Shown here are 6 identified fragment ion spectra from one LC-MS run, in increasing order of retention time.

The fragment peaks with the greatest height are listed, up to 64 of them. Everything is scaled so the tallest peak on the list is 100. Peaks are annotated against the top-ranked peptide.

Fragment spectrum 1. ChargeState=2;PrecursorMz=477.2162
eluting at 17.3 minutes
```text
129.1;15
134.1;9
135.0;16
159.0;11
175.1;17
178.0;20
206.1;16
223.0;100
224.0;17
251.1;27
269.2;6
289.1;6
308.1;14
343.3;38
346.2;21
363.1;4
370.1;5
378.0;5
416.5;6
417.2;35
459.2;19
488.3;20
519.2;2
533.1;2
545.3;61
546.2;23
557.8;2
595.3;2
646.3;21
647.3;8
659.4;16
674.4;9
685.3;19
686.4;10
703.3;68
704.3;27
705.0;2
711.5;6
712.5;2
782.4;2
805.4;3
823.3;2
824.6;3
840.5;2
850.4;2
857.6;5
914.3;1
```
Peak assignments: 223.0 a(2)+, 703.3 y(8)+, 545.3 y(6)+, 343.3 y(8)-H2O++, 417.2 y(4)+, 251.1 b(2)+, 704.3 y(8)+ 13C, 546.2 y(6)+ 13C, 346.2 y(3)+, 646.3 y(7)+, 488.3 y(5)+, 685.3 y(8)-H2O+, 175.1 y(1)+, 308.1 b(3)+, 686.4 y(8)-H2O+ 13C, 289.1 y(2)+, 519.2 b(6)-H2O+, 850.4 y(9)+
Candidates:
1) CFGTGAAGNR: 90%
Precursor neutral mass: 952.418 Da

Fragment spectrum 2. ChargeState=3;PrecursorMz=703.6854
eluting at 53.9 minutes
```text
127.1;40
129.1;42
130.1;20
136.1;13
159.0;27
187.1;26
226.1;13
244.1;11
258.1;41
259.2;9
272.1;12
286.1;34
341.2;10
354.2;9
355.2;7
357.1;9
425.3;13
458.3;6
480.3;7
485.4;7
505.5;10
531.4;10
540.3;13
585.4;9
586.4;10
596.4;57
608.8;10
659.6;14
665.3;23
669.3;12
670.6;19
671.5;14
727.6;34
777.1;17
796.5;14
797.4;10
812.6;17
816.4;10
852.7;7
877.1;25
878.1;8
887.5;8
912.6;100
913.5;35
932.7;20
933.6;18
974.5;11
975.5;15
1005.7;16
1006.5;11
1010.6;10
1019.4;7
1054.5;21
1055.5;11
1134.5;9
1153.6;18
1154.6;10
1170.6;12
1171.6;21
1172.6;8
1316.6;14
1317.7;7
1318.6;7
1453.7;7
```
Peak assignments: 912.6 y(16)++, 258.1 a(2)+, 727.6 y(12)++, 286.1 b(2)+, 159.0 W immonium, 877.1 y(15)++, 1054.5 y(9)+, 1153.6 y(10)+, 777.1 y(13)++, 812.6 y(14)++, 1005.7 y(17)++, 1316.6 y(11)+, 136.1 Y immonium, 425.3 y(3)+, 540.3 y(4)+, 669.3 y(5)+, 244.1 y(2)-H2O+ or b(4)++, 608.8 y(16)+++, 1154.6 y(10)+ 13C, 357.1 b(3)+, 485.4 y(12)+++, 1317.7 y(11)+ 13C, 1453.7 y(12)+, 458.3 a(4)+
Candidates:
1) VWAEAVHYVSGLKEDYSR: 99%
Formula: C96H141N25O29; Mass error: +0.8 ppm; Precursor neutral mass: 2108.034 Da

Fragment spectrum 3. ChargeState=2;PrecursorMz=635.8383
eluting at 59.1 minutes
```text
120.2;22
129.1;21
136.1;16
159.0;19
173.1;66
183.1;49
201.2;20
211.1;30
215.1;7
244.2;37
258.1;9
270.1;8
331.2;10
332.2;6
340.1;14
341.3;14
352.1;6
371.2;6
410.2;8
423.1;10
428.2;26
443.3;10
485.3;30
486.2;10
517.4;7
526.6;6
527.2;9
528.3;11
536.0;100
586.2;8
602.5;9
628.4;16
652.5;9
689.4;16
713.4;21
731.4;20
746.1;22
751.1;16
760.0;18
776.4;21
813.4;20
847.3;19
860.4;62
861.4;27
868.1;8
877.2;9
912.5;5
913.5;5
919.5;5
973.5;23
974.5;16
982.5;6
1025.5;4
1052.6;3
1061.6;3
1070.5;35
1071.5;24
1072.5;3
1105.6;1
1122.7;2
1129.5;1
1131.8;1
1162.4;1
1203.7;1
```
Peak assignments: 536.0 y(10)++, 173.1 a(2)+, 860.4 y(8)+, 183.1 b(2)-H2O+, 244.2 y(2)+, 1070.5 y(10)+, 861.4 y(8)+ 13C, 1071.5 y(10)+ 13C, 973.5 y(9)+, 129.1 y(1)-H2O+, 713.4 y(7)-H2O+, 731.4 y(7)+, 201.2 b(2)+, 974.5 y(9)+ 13C, 628.4 y(6)+, 331.2 y(3)+, 270.1 a(3)+, 912.5 a(9)+, 1052.6 y(10)-H2O+
Candidates:
1) SIPLECPLSSPK: 90%
Precursor neutral mass: 1269.662 Da

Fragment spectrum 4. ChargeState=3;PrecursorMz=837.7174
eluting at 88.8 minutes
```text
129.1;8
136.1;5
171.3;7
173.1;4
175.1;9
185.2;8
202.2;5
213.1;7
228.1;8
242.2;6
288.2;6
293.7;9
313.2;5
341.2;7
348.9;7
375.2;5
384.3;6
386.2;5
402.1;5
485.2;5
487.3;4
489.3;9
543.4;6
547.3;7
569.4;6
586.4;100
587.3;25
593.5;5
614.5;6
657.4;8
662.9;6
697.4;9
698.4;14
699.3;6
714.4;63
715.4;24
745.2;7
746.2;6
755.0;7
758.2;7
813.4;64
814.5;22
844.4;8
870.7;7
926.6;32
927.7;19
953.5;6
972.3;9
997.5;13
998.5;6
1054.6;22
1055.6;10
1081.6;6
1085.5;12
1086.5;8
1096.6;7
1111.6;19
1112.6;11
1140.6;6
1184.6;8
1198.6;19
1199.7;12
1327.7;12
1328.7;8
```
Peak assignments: 1085.5 y(8)+, 175.1 y(1)+, 1086.5 y(8)+ 13C, 341.2 b(3)+, 171.3 b(3)++, 543.4 y(8)++, 384.3 y(3)-H2O+, 402.1 y(3)+, 313.2 a(3)+, 136.1 Y immonium
Candidates:
1) KPDCYYSIGRENYNQYDLNR: 90%
Precursor neutral mass: 2510.130 Da

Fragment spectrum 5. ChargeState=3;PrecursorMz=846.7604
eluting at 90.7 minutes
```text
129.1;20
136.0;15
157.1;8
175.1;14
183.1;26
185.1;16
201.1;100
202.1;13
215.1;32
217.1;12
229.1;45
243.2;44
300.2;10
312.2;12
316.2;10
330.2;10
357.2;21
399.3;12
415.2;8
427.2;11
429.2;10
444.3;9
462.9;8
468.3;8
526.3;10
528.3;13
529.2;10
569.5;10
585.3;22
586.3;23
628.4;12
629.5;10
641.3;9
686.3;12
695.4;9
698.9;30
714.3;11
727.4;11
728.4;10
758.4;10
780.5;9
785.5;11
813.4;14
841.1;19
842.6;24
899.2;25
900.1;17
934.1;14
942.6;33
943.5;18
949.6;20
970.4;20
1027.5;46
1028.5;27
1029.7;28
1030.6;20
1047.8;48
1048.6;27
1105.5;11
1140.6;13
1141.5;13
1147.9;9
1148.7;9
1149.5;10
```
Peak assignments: 201.1 a(2)+, 1047.8 y(20)++, 229.1 b(2)+, 243.2 y(2)-NH3+, 942.6 y(18)++, 698.9 y(20)+++, 899.2 y(17)++, 842.6 y(16)++, 357.2 y(3)+, 129.1 y(1)-H2O+, 841.1 p-H2O+++, 686.3 b(13)-H2O++, 628.4 y(6)+, 312.2 b(3)-H2O+, 427.2 b(4)-H2O+ or y(4)-NH3+, 785.5 y(15)++, 727.4 y(7)+, 1105.5 y(21)++, 1149.5 y(11)+, 330.2 b(3)+, 695.4 b(13)++, 444.3 y(4)+
Candidates:
1) DITDPLSLNTCTDEGHVVLASPLK: 90%
Precursor neutral mass: 2537.259 Da

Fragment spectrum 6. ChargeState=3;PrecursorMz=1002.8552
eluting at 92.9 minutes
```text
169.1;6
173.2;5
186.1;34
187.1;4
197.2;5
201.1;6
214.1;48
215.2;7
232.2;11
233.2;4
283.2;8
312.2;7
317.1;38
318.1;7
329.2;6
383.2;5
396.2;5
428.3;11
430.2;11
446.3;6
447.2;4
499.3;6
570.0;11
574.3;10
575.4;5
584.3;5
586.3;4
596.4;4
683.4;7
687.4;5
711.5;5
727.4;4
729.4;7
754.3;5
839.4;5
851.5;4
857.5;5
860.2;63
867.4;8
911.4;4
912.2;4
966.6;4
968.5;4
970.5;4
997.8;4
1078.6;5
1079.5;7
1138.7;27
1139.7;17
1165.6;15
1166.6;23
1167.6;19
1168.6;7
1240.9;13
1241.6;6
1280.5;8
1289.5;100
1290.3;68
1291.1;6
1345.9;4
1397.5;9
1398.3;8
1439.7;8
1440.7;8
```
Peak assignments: 1289.5 y(24)++, 860.2 y(24)+++, 214.1 b(2)+, 317.1 b(3)+, 186.1 a(2)+, 1138.7 y(11)+, 1166.6 b(11)-NH3+, 1167.6 b(11)-NH3+ 13C, 1165.6 b(11)-H2O+, 1240.9 y(23)++, 570.0 y(11)++, 430.2 b(4)+, 428.3 y(4)+, 1397.5 y(26)++, 867.4 b(8)-NH3+, 683.4 y(13)++, 729.4 y(7)+, 499.3 y(5)+, 201.1 y(2)-NH3+, 839.4 y(8)-H2O+, 857.5 y(8)+, 197.2 b(2)-NH3+, 711.5 y(7)-H2O+, 970.5 y(9)+, 997.8 y(19)++, 1345.9 y(25)++
Candidates:
1) NVCLPPEMEVALTEDQVPALKTEAPLAK: 90%
Precursor neutral mass: 3005.544 Da

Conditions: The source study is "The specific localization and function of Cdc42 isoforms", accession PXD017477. The biological source of the sample is Homo sapiens. The study asks whether the two splice isoforms of CDC42, the ubiquitous (CDC42u) and the brain isoform (CDC42b), bind different partners. GFP-tagged constitutively active forms of each isoform, and a GFP-only control, were expressed in HEK cells and pulled down with GFP-Trap beads. Co-precipitated proteins were identified by LC-MS/MS with 4 replicates per condition. Sample conditions: strain: HEK; material: cell lysate; extract: GFP-Trap immunoprecipitation, on-bead trypsin/LysC digest; time: 2 days after transfection. Enzyme used for proteolysis: trypsin. Instrument: Orbitrap Fusion, HCD. Fragment m/z values are accurate only to about 0.5.